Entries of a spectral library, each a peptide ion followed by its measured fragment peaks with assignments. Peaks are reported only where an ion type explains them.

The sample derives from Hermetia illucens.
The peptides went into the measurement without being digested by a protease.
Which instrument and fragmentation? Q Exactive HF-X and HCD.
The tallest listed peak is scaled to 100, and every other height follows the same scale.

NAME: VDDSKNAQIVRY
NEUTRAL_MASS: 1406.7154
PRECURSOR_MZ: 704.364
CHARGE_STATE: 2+
m/z	norm. int.	Ion
101.072	7	Imm-Q
136.075	20	Imm-Y
187.108	13	a2
198.123	9	internal SK-H2O
215.102	17	b2
216.134	25	internal SK
330.129	19	b3
338.183	24	y2
417.161	11	b4
437.250	19	y3
496.287	16	y8^2
531.291	7	y9-NH3^2
539.803	17	y9^2
545.260	7	b5
550.334	20	y4
588.801	7	y10-NH3^2
597.315	17	y10^2
654.832	19	y11^2
678.392	29	y5
695.853	14	precursor-NH3^2
749.429	51	y6
846.446	7	y7-NH3
863.471	100	y7
991.569	10	y8
1078.596	10	y9
1193.617	12	y10
END
Chance of being right: 0.99

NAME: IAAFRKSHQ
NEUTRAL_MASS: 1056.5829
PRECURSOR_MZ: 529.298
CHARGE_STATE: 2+
m/z	norm. int.	Ion
84.045	14	Imm-Q-NH3
84.081	9	Imm-K-NH3
86.097	100	Imm-L/I
101.071	12	Imm-Q
110.072	42	Imm-H
120.081	7	Imm-F
129.066	5	y1-H2O
130.050	23	y1-NH3
147.076	40	y1
157.134	30	a2
185.129	28	b2
225.098	5	internal SH
256.166	5	b3
284.135	11	y2
371.164	3	y3
428.726	3	y7-NH3^2
437.239	10	y7^2
447.259	3	b8-H2O^2
456.264	27	b8^2
463.752	2	y8-H2O^2
464.244	7	y8-NH3^2
472.757	23	y8^2
499.263	3	y4
520.787	7	precursor-NH3^2
559.336	2	b5
655.363	2	y5
687.434	4	b6
774.464	3	b7
802.432	5	y6
856.444	4	y7-NH3
873.469	15	y7
883.526	6	a8
911.523	6	b8
927.482	3	y8-NH3
944.506	12	y8
END
Chance of being right: 0.99

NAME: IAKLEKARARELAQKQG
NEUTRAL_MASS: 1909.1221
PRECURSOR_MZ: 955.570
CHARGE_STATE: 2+
m/z	norm. int.	Ion
200.139	3	internal AK
313.224	2	b3
332.192	8	y3
408.298	3	b4-H2O
426.309	5	b4
443.224	2	y4-NH3
460.252	3	y4
531.290	3	y5
555.354	4	b5
633.885	2	b11^2
644.374	5	y6
678.398	16	y12^2
690.430	2	b12^2
725.948	3	b13^2
742.927	2	y13^2
773.416	2	y7
781.464	3	b14-NH3^2
781.965	4	b14-NH3^2 13C
789.976	6	b14^2
799.460	2	y14^2
845.517	10	b15-NH3^2
854.026	12	b15^2
863.517	3	y15^2
864.016	4	y15^2 13C
909.050	4	b16-H2O^2
909.548	12	b16-NH3^2
918.048	6	b16^2
918.556	10	b16^2 13C
947.060	100	precursor-NH3^2
1000.547	5	y9
1137.725	4	b10
1210.675	3	y11-NH3
1266.769	3	b11
1338.768	3	y12-NH3
1355.799	3	y12
1433.852	4	b13-NH3
1467.798	3	y13-NH3
1561.922	3	b14-NH3
END
Chance of being right: 0.99